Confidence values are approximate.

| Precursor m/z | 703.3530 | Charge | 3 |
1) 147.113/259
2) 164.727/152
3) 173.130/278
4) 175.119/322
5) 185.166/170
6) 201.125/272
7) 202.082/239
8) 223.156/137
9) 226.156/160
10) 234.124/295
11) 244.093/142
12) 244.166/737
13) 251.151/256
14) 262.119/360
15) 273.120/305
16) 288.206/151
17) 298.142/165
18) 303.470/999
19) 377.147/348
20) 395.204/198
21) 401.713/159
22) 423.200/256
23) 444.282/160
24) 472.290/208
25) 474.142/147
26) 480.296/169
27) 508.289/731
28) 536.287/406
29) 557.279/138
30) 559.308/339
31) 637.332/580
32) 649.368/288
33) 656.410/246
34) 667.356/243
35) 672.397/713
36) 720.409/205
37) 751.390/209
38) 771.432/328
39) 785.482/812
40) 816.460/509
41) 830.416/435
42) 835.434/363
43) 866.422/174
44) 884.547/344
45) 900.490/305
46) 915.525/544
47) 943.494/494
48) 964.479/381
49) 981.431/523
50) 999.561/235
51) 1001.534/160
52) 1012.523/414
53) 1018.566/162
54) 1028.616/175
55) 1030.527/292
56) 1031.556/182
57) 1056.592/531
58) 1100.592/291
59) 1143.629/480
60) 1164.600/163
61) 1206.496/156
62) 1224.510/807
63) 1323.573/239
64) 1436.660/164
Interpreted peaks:
- 147.113: y1
- 223.156: a2
- 226.156: y2-H2O
- 244.093: internal DAG
- 244.166: y2
- 251.151: b2
- 395.204: b4
- 444.282: y4
- 480.296: a5
- 508.289: b5
- 559.308: y5
- 637.332: b6
- 672.397: y6
- 785.482: y7
- 884.547: y8
- 981.431: b9
- 999.561: y9
- 1056.592: y10
- 1206.496: b12-H2O
- 1224.510: b12
- 1323.573: b13
- 1436.660: b14
Best match: HISGIENDDAGDVLLDSLPK
Chance of being right: 99%
Competing matches: none found
Molecular formula: C90H146N24O34
Monoisotopic mass: 2107.0433 Da
Error: -2.9 ppm
Source protein: Elongator complex protein 2 (Elp2, Q7K4B3)
Organism: Drosophila melanogaster
Measured neutral mass: 2107.037 Da
Order not shown by the fragments: H1-I2, S3-G4, N7-D9, S17-L18
Another precursor seems to contribute: NFDIVLSAQEIR [z=2] - y1 175.119, b2 262.119, b3 377.147, y7 816.460, y8 915.525, y9 1028.616

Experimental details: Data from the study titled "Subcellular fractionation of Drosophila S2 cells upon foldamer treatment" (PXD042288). Origin (species): Drosophila melanogaster. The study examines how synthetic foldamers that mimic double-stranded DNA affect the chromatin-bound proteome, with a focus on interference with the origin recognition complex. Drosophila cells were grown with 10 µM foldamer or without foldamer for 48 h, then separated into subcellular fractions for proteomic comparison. Conditions of this sample: material: cultured cells; medium: Schneider's Drosophila medium; time: 48 h. The sample was digested using trypsin. The instrument in this experiment was Q Exactive HF; ions were fragmented by HCD.